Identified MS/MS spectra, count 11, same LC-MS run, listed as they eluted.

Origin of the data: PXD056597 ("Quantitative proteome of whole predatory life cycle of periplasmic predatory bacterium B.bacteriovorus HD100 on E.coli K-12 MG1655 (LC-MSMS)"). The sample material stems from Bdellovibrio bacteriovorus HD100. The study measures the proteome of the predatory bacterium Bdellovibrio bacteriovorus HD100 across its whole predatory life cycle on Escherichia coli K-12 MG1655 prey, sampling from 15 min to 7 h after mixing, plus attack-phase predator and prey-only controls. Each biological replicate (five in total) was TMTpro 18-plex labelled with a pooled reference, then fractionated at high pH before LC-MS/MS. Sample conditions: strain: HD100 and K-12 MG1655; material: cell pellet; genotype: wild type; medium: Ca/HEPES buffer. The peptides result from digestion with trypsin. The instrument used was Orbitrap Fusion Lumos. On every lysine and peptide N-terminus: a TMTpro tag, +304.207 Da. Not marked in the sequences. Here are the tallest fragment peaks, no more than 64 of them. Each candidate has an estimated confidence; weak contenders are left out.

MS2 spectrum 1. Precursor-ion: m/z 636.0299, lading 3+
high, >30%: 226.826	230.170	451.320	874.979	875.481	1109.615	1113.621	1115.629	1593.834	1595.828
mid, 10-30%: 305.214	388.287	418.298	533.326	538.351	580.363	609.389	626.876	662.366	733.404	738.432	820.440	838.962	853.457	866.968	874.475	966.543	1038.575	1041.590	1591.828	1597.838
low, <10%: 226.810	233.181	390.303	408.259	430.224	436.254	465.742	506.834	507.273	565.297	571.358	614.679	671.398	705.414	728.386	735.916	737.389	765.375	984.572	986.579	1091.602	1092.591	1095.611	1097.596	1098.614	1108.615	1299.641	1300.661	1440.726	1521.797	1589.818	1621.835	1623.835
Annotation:
mz,ion
451.320,y1
580.363,y2
506.834,y3^2+
571.358,y4^2+
671.398,y6^2+
735.916,y7^2+
436.254,b1
565.297,b2
765.375,b4
728.386,b7^2+
626.876,y5-H2O^2+
408.259,a1
305.214,intact tag
Candidate: MEAEEKEK (high)

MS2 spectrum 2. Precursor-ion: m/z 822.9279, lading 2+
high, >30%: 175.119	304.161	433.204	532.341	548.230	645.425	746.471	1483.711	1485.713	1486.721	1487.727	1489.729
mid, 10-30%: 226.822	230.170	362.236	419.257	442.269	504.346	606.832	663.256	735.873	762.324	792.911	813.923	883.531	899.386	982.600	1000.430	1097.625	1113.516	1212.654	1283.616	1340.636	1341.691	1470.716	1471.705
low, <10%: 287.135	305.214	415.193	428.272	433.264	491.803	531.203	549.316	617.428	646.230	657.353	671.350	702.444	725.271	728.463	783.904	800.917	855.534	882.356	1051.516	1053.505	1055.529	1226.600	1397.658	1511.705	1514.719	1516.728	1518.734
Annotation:
mz,ion
175.119,y1
304.161,y2
433.204,y3
548.230,y4
663.256,y5
762.324,y6
899.386,y7
1000.430,y8
1113.516,y9
1226.600,y10
1283.616,y11
362.236,b1
419.257,b2
532.341,b3
645.425,b4
746.471,b5
883.531,b6
442.269,b6^2+
982.600,b7
491.803,b7^2+
1097.625,b8
549.316,b8^2+
1212.654,b9
606.832,b9^2+
1341.691,b10
671.350,b10^2+
735.873,b11^2+
287.135,y2-NH3
415.193,y3-H2O
531.203,y4-NH3
646.230,y5-NH3
882.356,y7-NH3
728.463,b5-H2O
433.264,b6-H2O^2+
504.346,a3
617.428,a4
855.534,a6
813.923,precursor-H2O^2+
305.214,intact tag
Candidate: GGILTHVDDEER (very high)

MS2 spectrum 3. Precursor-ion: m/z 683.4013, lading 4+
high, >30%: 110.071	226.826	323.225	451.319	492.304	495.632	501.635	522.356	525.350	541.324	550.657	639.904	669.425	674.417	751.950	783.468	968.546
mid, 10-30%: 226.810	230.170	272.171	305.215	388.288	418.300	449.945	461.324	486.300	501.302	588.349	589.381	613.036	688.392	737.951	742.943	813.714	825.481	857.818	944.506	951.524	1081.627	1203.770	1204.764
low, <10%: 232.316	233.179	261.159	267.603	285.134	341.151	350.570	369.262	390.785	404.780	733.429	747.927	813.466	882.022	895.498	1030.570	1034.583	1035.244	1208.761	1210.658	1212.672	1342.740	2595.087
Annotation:
mz,ion
451.319,y1
522.356,y2
669.425,y3
783.468,y4
968.546,y6
1081.627,y7
541.324,y7^2+
369.262,b1^2+
404.780,b2^2+
461.324,b3^2+
525.350,b4^2+
589.381,b6^2+
639.904,b7^2+
751.950,b9^2+
501.635,b9^3+
825.481,b10^2+
550.657,b10^3+
882.022,b11^2+
588.349,b11^3+
951.524,y6-NH3
674.417,b8-H2O^2+
742.943,b9-H2O^2+
261.159,internal FL
285.134,internal HF
110.071,H immonium
305.215,intact tag
Candidate: KALQAGTSHFLGQNFAK (very high)

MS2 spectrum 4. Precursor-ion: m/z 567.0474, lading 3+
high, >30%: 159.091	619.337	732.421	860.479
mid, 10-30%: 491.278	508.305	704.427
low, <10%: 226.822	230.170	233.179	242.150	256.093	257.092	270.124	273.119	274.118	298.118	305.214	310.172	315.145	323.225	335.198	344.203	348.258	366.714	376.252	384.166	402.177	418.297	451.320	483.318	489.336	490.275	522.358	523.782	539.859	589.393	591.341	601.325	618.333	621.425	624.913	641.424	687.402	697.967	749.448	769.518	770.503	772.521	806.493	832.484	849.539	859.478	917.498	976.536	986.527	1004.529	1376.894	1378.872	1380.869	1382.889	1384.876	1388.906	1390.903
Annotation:
mz,ion
451.320,y1
522.358,y2
621.425,y3
849.539,y5
641.424,y6^2+
418.297,b1
483.318,b3^2+
539.859,b4^2+
589.393,b5^2+
624.913,b6^2+
305.214,intact tag
Candidate: IKDLVAK (high)

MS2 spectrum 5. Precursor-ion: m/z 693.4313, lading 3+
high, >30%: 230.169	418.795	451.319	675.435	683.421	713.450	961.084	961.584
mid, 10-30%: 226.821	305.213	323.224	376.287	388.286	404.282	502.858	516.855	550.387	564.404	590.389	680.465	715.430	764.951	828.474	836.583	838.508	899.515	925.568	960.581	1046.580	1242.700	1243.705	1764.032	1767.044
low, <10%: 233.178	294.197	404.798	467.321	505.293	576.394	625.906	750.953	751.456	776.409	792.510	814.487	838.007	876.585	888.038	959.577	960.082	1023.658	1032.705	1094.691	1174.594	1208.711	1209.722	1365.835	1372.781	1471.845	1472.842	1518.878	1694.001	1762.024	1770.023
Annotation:
mz,ion
451.319,y1
550.387,y2
713.450,y3
828.474,y4
899.515,y5
1046.580,y6
1242.700,y8
838.007,y9^2+
404.282,b1
836.583,b2
418.795,b2^2+
467.321,b3^2+
1032.705,b4
516.855,b4^2+
590.389,b5^2+
625.906,b6^2+
1365.835,b7
683.421,b7^2+
764.951,b8^2+
814.487,b9^2+
376.287,a1
305.213,intact tag
1243.705,y8 13C
Candidate: VKPVFADYVK (very high)

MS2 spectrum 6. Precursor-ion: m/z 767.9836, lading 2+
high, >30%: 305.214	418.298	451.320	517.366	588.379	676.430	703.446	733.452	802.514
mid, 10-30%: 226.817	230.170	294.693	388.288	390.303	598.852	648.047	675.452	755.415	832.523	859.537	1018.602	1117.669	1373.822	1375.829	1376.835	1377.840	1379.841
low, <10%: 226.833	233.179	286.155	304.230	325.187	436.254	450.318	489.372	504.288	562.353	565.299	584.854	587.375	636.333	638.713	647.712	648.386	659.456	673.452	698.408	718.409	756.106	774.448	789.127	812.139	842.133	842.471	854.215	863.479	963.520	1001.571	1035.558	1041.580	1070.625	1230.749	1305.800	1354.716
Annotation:
mz,ion
451.320,y1
676.430,y3
733.452,y4
832.523,y5
1018.602,y6
1117.669,y7
418.298,b1
517.366,b2
703.446,b3
802.514,b4
859.537,b5
562.353,y2-NH3
1001.571,y6-NH3
390.303,a1
489.372,a2
675.452,a3
286.155,internal VW
305.214,intact tag
Candidate: IVWVGPQK (very high)

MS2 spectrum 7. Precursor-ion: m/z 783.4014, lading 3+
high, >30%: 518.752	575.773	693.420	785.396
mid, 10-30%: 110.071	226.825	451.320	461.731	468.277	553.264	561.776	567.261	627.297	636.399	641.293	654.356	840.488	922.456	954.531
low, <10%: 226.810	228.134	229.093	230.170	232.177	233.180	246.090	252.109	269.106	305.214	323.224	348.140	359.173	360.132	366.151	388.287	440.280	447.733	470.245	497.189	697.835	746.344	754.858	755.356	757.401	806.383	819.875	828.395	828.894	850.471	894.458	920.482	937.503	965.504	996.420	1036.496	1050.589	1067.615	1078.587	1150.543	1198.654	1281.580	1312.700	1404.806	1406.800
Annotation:
mz,ion
451.320,y1
636.399,y3
693.420,y4
840.488,y5
954.531,y6
1067.615,y7
1198.654,y8
1312.700,y9
468.277,b1
654.356,b2
785.396,b3
922.456,b4
461.731,b4^2+
1036.496,b5
518.752,b5^2+
1150.543,b6
575.773,b6^2+
1281.580,b7
641.293,b7^2+
697.835,b8^2+
754.858,b9^2+
828.395,b10^2+
937.503,y6-NH3
1050.589,y7-NH3
567.261,b6-NH3^2+
746.344,b9-NH3^2+
819.875,b10-NH3^2+
440.280,a1
757.401,a3
894.458,a4
228.134,internal LN
229.093,internal NN
246.090,internal NM
252.109,internal HN
269.106,internal MH
359.173,internal NML
360.132,internal NNM
366.151,internal HNN
497.189,internal MHNN
110.071,H immonium
305.214,intact tag
755.356,b9^2+ 13C
828.894,b10^2+ 13C
Candidate: YWMHNNMLNFGGQK (very high)

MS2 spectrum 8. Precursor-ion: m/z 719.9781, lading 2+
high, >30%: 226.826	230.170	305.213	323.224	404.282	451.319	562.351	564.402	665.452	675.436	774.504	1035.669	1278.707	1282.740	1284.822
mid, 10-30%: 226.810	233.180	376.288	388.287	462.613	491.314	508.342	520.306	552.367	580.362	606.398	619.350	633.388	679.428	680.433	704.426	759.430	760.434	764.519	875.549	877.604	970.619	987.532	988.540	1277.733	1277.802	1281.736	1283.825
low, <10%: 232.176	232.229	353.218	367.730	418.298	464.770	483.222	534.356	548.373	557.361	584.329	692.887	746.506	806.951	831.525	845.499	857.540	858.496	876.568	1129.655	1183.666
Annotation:
mz,ion
451.319,y1
564.402,y2
665.452,y3
764.519,y4
877.604,y5
1035.669,y7
404.282,b1
491.314,b2
562.351,b3
675.436,b4
774.504,b5
875.549,b6
746.506,y4-H2O
857.540,b6-H2O
970.619,b7-H2O
376.288,a1
534.356,a3
305.213,intact tag
Candidate: VSALVTLK (very high)

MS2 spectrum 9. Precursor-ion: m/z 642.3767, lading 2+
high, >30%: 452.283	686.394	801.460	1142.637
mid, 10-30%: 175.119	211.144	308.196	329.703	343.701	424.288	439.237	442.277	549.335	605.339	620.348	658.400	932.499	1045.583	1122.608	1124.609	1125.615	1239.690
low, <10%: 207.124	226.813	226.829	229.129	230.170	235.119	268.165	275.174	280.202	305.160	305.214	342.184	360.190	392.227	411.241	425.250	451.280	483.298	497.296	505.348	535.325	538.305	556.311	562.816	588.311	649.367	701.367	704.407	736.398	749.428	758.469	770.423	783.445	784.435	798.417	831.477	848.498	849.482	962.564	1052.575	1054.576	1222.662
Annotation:
mz,ion
175.119,y1
749.428,y6
848.498,y7
535.325,b2
649.367,b3
736.398,b4
849.482,b5
962.564,b6
305.160,y2-NH3
831.477,b5-H2O
305.214,intact tag
Candidate: MVNSLLFR (high)
Another precursor seems to contribute: FPHPPLMPVYPVAR [z=3] - y4 442.277, b2 549.335, y5 605.339, b3 686.394, y6 704.407, b4 783.445, y7 801.460, y8 932.499, y9 1045.583, y10 1142.637, y11 1239.690

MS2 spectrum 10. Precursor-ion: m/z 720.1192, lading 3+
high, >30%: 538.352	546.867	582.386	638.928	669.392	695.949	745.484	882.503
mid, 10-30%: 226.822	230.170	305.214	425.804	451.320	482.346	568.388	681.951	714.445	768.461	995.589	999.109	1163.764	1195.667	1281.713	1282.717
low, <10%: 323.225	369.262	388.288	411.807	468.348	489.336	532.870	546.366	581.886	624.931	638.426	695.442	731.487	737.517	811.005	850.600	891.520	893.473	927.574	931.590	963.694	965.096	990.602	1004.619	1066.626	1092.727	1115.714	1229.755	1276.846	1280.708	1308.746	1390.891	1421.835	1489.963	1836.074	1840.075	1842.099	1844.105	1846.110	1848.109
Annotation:
mz,ion
451.320,y1
538.352,y2
669.392,y3
768.461,y4
882.503,y5
995.589,y6
1066.626,y7
1195.667,y8
1308.746,y9
1421.835,y10
737.517,b1
369.262,b1^2+
850.600,b2
425.804,b2^2+
482.346,b3^2+
1092.727,b4
546.867,b4^2+
1163.764,b5
582.386,b5^2+
1276.846,b6
638.928,b6^2+
1390.891,b7
695.949,b7^2+
1489.963,b8
745.484,b8^2+
811.005,b9^2+
714.445,precursor-NH3^3+
305.214,intact tag
Candidate: KLIEAINVMSK (very high)

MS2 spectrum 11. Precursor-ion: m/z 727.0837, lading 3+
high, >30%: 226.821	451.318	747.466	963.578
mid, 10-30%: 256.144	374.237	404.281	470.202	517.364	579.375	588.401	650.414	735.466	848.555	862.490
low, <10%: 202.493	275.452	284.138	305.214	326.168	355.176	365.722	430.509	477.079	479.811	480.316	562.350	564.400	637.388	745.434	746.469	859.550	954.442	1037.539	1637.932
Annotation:
mz,ion
451.318,y1
579.375,y2
650.414,y3
747.466,y4
374.237,y4^2+
862.490,y5
404.281,b1
517.364,b2
588.401,b3
735.466,b4
848.555,b5
963.578,b6
562.350,y2-NH3
365.722,y4-NH3^2+
256.144,internal PW-CO
284.138,internal PW
326.168,internal LDP
355.176,internal PWA
470.202,internal DPWA
305.214,intact tag
Candidate: VLAFLDPWADPAQK (very high)